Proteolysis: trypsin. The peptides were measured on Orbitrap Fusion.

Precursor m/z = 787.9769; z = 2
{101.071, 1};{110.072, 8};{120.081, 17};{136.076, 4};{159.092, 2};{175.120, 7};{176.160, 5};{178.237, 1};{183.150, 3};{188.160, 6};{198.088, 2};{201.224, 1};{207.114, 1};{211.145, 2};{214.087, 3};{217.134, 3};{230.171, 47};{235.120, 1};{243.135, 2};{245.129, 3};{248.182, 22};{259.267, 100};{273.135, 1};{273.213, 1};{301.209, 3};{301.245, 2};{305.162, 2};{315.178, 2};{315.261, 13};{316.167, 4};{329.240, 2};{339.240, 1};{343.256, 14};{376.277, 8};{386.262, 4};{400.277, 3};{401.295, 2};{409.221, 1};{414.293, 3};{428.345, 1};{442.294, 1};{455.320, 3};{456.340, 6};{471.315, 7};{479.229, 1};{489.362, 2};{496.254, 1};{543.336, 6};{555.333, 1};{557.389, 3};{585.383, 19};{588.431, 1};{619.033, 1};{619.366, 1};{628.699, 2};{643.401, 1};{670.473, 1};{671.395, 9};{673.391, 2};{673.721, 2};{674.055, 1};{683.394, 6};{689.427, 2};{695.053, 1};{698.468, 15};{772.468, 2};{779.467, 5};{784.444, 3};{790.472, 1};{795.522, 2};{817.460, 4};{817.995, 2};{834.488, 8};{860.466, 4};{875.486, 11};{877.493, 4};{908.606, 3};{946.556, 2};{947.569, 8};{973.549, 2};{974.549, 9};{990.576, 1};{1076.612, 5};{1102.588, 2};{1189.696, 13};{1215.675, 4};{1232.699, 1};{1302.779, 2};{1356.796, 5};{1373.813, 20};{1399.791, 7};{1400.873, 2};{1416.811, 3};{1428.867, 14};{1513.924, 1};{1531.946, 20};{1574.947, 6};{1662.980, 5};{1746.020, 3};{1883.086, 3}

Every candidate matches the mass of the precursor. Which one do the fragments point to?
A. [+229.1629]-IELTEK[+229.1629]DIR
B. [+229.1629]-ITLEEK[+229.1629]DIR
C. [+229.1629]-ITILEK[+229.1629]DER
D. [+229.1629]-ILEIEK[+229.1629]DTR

Answer: D ([+229.1629]-ILEIEK[+229.1629]DTR). Matched fragment ions of the b and y series: 5 for A, 4 for B, 5 for C and 8 for D.

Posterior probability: 95%
Ions assigned: 175.120 y1, 230.171 whole tag, 315.261 a1, 343.256 b1, 428.345 a2, 456.340 b2, 557.389 a3, 585.383 b3, 670.473 a4, 698.468 b4, 779.467 prec-NH3^2, 860.466 y5-NH3, 877.493 y5, 973.549 y6-NH3, 990.576 y6, 1102.588 y7-NH3, 1215.675 y8-NH3, 1232.699 y8